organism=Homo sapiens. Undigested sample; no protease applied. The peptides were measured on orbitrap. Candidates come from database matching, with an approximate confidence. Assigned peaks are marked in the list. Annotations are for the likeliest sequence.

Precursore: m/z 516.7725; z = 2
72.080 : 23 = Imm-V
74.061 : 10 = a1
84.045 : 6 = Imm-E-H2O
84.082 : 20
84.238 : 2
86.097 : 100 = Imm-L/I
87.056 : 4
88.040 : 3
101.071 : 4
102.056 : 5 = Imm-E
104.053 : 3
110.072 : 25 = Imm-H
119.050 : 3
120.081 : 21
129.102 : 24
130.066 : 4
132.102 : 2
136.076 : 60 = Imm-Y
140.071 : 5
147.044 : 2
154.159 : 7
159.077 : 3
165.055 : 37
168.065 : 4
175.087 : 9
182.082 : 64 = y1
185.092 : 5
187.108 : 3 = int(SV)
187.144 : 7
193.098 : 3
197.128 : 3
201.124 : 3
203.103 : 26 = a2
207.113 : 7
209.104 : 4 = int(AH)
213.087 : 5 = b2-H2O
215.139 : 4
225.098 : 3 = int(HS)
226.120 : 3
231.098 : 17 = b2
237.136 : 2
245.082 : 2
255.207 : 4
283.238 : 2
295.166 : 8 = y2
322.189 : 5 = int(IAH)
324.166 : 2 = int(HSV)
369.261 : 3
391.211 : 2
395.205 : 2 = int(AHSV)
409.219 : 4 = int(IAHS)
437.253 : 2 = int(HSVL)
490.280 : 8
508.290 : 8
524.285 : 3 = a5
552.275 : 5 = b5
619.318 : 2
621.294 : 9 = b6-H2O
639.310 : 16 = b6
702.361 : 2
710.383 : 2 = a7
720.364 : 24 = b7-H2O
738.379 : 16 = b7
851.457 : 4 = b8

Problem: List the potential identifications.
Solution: TEIAHSVLY 0.99